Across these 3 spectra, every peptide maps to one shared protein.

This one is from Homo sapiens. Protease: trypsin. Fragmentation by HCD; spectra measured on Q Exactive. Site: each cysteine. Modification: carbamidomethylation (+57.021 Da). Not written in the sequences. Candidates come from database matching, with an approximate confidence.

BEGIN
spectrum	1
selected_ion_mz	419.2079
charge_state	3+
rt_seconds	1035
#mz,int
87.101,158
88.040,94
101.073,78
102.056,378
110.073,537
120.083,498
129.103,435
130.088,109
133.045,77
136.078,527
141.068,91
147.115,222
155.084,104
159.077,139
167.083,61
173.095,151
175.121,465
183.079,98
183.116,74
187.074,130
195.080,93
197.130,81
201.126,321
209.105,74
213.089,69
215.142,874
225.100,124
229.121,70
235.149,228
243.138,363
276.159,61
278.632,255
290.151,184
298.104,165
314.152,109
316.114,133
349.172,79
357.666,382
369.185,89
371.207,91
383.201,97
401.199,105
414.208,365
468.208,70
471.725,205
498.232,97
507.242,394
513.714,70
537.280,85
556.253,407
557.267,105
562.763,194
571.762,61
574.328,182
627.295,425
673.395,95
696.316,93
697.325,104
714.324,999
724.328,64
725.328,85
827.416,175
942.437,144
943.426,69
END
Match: LEADISAHEDR (prob. 0.99)
Fragment annotation:
imm. D	88.040
imm. E	102.056
imm. H	110.073
int SA-H2O	141.068
int SA	159.077
y_1+	175.121
int IS-H2O	183.116
int AD	187.074
int IS	201.126
int AH	209.105
a_2+	215.142
int DI	229.121
b_2+	243.138
y_4++	278.632
y_2+	290.151
y_5++	314.152
y_6++	357.666
y_7++	414.208
y_8++	471.725
y_9-H2O++	498.232
y_9++	507.242
y_4+	556.253
y_10-H2O++	562.763
y_10++	571.762
y_5+	627.295
y_6-H2O+	696.316
y_6+	714.324
y_7+	827.416
y_8+	942.437

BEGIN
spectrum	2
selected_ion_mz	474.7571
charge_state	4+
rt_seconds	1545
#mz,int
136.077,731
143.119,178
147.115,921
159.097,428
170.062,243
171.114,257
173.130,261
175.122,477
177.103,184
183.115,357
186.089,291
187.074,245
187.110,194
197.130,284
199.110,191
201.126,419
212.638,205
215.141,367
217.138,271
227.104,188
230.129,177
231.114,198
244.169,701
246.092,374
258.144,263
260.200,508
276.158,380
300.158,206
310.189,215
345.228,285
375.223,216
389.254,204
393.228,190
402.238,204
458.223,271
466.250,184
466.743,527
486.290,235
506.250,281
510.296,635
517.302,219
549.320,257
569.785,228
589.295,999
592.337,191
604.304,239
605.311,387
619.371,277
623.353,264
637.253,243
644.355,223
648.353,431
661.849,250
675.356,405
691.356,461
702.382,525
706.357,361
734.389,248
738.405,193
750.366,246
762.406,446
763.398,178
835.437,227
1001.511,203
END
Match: FGQQLLAHGHYASPEIK (prob. 0.99)
Fragment annotation:
imm. Y	136.077
y_1+	147.115
a_2+	177.103
y_2+	260.200
y_4+	486.290
y_10++	569.785
y_11++	605.311
y_6+	644.355
y_12++	661.849
y_9+	1001.511

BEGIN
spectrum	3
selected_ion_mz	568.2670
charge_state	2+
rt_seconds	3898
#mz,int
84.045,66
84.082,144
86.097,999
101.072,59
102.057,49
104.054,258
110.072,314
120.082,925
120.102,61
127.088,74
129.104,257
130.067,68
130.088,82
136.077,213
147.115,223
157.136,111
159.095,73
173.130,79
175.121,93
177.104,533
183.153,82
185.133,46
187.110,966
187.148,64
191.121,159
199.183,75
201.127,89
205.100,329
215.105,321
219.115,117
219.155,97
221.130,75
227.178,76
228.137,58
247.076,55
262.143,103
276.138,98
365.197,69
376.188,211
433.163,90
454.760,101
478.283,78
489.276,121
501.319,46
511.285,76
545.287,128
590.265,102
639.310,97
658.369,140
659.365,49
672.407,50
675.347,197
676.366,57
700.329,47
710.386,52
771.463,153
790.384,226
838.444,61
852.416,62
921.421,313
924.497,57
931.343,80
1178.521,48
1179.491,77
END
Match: DVMDWINDK (prob. 0.99)
Fragment annotation:
imm. K-NH3	84.082
imm. L/I	86.097
imm. M	104.054
y_1-H2O+	129.104
y_1-NH3+	130.088
y_1+	147.115
imm. W	159.095
a_2+	187.110
b_2+	215.105
y_2+	262.143
y_3+	376.188
y_4+	489.276
y_5+	675.347
y_6+	790.384
y_7+	921.421

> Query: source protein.
Spectrin alpha chain, non-erythrocytic 1 (SPTAN1, Q13813).